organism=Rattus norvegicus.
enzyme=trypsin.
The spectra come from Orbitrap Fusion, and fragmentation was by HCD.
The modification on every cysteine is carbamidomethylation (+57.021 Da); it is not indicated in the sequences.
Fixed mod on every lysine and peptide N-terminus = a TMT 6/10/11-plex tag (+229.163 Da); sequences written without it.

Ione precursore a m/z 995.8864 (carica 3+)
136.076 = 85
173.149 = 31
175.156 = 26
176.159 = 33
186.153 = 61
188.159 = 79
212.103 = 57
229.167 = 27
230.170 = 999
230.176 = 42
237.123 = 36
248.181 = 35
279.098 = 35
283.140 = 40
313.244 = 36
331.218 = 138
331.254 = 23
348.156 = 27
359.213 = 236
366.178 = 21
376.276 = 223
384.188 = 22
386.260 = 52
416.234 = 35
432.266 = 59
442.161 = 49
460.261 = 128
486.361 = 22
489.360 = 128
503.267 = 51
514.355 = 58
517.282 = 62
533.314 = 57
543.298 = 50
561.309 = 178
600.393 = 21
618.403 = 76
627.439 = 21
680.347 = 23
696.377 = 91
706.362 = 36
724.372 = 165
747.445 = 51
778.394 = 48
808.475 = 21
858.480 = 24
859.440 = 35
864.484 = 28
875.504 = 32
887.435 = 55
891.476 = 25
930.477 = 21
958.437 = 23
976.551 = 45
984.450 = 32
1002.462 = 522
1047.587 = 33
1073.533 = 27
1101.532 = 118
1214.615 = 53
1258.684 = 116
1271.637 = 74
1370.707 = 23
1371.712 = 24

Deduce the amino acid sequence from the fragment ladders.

In neutral form, the 3+ precursor at m/z 995.8864 has a mass of 2984.637 Da.

y series from the C-terminal end, starting value H2O + H+ (19.018):
y1 376.276: +357.258 = K(+229.16)
y2 489.360: +113.084 = L/I
y3 618.403: +129.043 = E
y4 747.445: +129.042 = E
y5 875.504: +128.059 = Q
y6 976.551: +101.047 = T
y7 1047.587: +71.036 = A
y9 1258.684: +211.097 = a mass that would fit N + P
Last y ion to MH+: 1726.96 = a gap of unknown composition

We read the b series from the N-terminus, starting from a proton (1.007):
b1 359.213: +358.206 = E with the terminal +229.16
b2 460.261: +101.048 = T
b3 561.309: +101.048 = T
b4 724.372: +163.063 = Y
b5 887.435: +163.063 = Y
b6 1002.462: +115.027 = D
b7 1101.532: +99.070 = V
b8 1214.615: +113.083 = L/I
b9 1271.637: +57.022 = G
b10 1370.707: +99.070 = V

b 1370.707 plus y 1258.684 differs from the neutral mass plus two protons by 357.26 = K(+229.16)

Together the steps give ETTYYDVLGVK{211.097}ATQEELK, with each open stretch written as its mass. L = Leu or Ile.

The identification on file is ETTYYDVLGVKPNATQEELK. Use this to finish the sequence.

211.097: PN, 211.096 by calculation
Calculated mass 2984.632 Da; observed 2984.637 Da.

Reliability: very strong
Fragment matches: 136.08 [Imm-Y]; 212.10 [PN internal]; 230.17 [whole tag]; 279.10 [YD internal]; 283.14 [PNA internal]; 331.22 [a1]; 359.21 [b1]; 376.28 [y1]; 384.19 [PNAT internal]; 432.27 [a2]; 442.16 [YYD internal]; 460.26 [b2]; 489.36 [y2]; 514.36 [GVK internal]; 533.31 [a3]; 543.30 [b3-H2O]; 561.31 [b3]; 600.39 [y3-H2O]; 618.40 [y3]; 627.44 [LGVK internal]; 696.38 [a4]; 706.36 [b4-H2O]; 724.37 [b4]; 747.45 [y4]; 808.48 [y10(2+)]; 858.48 [y5-NH3]; 859.44 [a5]; 864.48 [b11(2+)]; 875.50 [y5]; 887.44 [b5]; 976.55 [y6]; 984.45 [b6-H2O]; 1002.46 [b6]; 1047.59 [y7]; 1073.53 [a7]; 1101.53 [b7]; 1214.62 [b8]; 1258.68 [y9]; 1271.64 [b9]; 1370.71 [b10]; 1371.71 [b10 13C]